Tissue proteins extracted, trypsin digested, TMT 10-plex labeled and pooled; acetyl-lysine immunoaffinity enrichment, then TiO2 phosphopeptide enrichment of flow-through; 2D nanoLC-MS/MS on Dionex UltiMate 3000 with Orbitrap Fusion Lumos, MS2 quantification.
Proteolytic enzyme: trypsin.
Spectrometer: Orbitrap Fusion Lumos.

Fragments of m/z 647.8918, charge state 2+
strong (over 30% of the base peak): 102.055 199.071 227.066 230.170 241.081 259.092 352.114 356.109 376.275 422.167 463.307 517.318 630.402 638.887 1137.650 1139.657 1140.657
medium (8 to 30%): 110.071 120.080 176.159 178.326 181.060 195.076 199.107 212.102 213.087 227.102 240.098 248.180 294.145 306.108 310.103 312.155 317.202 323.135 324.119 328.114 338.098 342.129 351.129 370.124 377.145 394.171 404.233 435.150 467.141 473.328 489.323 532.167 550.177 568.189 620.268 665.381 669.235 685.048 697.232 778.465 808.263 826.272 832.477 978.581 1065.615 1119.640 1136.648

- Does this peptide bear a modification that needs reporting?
  Yep: a TMT 6/10/11-plex tag on the N-terminus, oxidation on W5 and a TMT 6/10/11-plex tag on K7.

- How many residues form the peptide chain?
  7 residues.

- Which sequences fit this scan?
  [TMT6plex]-SSILW[Oxidation]SK[TMT6plex]
How sure: good

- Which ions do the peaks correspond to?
  376.275 (y_1); 463.307 (y_2); 665.381 (y_3); 778.465 (y_4); 978.581 (y_6); 317.202 (b_1); 404.233 (b_2); 517.318 (b_3); 630.402 (b_4); 832.477 (b_5); 489.323 (a_3); 638.887 (precursor-H2O^2); 230.170 (cleaved tag)

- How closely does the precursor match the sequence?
  Error in ppm: -0.6 (calculated m/z 647.8922).

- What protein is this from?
  Titin (Ttn, A2ASS6), residues 27418 to 27424.

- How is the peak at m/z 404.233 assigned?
  That peak, m/z 404.233, is b_2: the first 2 residues (SS), charge 1+.

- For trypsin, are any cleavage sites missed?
  No.